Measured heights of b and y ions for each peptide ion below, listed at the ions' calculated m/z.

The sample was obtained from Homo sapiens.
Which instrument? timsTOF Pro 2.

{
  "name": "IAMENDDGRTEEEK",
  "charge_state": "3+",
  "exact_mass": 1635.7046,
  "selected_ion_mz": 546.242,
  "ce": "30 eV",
  "mass": [635.288, 552.243, 762.318, 661.279, 726.799, 539.736, 848.411, 482.223, 596.757],
  "relInt": [100, 97, 88, 85, 84, 82, 62, 51, 30],
  "assignment": ["y5+", "b10++", "y13++", "y11++", "y12++", "y9++", "y7+", "y8++", "y10++"]
}

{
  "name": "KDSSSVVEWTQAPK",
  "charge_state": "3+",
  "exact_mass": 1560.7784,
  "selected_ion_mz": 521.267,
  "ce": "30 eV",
  "mass": [703.362, 418.193, 730.388, 604.294, 832.405],
  "relInt": [100, 68, 63, 49, 46],
  "assignment": ["b7+", "b4+", "y6+", "b6+", "b8+"]
}

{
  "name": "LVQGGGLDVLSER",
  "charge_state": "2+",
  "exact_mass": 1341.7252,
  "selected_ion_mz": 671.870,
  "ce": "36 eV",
  "mass": [603.346, 341.218, 504.278, 1002.521, 512.283, 391.194, 740.394, 1130.580, 888.479, 718.373, 945.500, 625.367, 831.457],
  "relInt": [100, 74, 48, 47, 46, 40, 39, 35, 33, 31, 28, 28, 20],
  "assignment": ["y5+", "b3+", "y4+", "y10+", "b6+", "y3+", "b8+", "y11+", "y8+", "y6+", "y9+", "b7+", "y7+"]
}